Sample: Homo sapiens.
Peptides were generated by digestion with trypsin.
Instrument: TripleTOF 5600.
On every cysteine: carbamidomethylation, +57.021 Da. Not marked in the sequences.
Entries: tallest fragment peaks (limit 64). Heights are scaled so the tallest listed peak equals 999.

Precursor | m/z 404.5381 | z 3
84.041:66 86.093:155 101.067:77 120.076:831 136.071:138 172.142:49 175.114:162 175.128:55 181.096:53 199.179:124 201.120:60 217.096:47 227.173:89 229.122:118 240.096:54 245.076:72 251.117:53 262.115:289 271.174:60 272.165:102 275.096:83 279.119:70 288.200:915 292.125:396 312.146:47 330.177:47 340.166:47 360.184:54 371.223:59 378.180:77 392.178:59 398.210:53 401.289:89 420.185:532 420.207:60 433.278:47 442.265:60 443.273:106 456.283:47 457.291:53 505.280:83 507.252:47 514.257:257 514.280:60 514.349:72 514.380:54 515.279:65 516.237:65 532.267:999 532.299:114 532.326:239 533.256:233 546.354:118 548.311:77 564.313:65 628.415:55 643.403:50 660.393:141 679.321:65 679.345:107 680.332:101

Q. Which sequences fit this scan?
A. YQQLFEDIR (confident, 98%)

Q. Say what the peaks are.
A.
* 175.114 = y1 +R
* 288.200 = y2 +I
* 532.267 = y4 +ED
* 679.345 = y5 +F
* 340.166 = y5(2+)
* 292.125 = b2 +YQ
* 420.185 = b3 +Q
* 533.256 = b4 +L
* 680.332 = b5 +F
* 271.174 = y2-17
* 514.257 = y4-18
* 275.096 = b2-17
* 516.237 = b4-17
* 86.093 = immonium L/I

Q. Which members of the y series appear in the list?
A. y1, y2, y4 and y5.

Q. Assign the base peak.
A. m/z 532.267 is identified as y4, representing the last 4 residues (EDIR), charge 1+.

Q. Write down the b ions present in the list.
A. b2, b3, b4 and b5.